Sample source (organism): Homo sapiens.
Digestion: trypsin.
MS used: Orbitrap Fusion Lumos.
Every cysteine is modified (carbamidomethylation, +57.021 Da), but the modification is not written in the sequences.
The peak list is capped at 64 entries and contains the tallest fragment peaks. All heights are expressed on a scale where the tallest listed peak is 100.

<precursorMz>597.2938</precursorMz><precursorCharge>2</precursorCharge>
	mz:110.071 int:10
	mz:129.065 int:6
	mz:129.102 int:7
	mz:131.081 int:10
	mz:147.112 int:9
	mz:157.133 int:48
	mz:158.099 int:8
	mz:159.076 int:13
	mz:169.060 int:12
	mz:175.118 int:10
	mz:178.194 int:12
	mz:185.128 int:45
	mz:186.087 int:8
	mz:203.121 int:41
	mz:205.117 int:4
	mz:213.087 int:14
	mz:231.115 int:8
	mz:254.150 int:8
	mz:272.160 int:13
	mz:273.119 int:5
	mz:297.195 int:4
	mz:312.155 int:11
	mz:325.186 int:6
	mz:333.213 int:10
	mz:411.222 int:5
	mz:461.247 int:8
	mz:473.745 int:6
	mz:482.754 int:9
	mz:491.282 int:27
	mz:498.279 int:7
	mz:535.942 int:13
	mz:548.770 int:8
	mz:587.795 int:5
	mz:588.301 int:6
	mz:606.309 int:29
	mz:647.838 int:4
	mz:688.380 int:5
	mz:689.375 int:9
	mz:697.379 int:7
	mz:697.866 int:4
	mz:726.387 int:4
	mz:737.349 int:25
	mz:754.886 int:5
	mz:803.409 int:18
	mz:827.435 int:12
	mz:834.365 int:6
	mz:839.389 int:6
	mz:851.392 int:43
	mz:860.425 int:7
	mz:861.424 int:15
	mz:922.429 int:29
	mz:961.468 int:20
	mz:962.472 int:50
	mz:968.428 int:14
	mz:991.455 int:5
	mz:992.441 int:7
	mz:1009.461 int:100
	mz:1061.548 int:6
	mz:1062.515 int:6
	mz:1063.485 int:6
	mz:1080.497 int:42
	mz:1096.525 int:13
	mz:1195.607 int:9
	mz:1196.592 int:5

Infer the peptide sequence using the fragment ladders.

A neutral mass of 1192.573 Da follows from the precursor at m/z 597.2938 with charge 2+.

The y-ion series, read from the C-terminus, with a start of 19.018 (water plus a proton):
y1 147.112: +128.094 = K
y3 333.213: +186.101 = a gap that fits S + V (order open)
y5 491.282: +158.069 = a gap that fits A + S, or G + T (order open)
y6 606.309: +115.027 = D
y7 737.349: +131.040 = M
y8 851.392: +114.043 = N
y9 922.429: +71.037 = A
y10 1009.461: +87.032 = S
y11 1080.497: +71.036 = A
Mass difference, last y ion to MH+: 113.08 = L/I

b series, reading in from the N-terminus, initial value a proton (1.007):
b2 185.128: +184.121 = a gap that fits A + L/I (order open)
b3 272.160: +87.032 = S

From these steps alone: LASANMD<gap 158.069><gap 186.101>K. Mass does not tell L from I, so L stands for either.

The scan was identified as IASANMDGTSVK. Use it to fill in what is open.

Gap 158.069 -> GT (158.069)
Gap 186.101 -> SV (186.100)
Calculated mass 1192.576 Da; observed 1192.573 Da.

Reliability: 99%
Fragment annotation: [(129.102, "y1-18"), (131.081, "int AS-28"), (147.112, "y1"), (157.133, "a2"), (159.076, "int AS"), (185.128, "b2"), (186.087, "int AN"), (254.150, "b3-18"), (272.160, "b3"), (273.119, "int SAN"), (325.186, "b4-18"), (333.213, "y3"), (491.282, "y5"), (606.309, "y6"), (737.349, "y7"), (834.365, "y8-17"), (851.392, "y8"), (922.429, "y9"), (991.455, "y10-18"), (992.441, "y10-17"), (1009.461, "y10"), (1080.497, "y11")]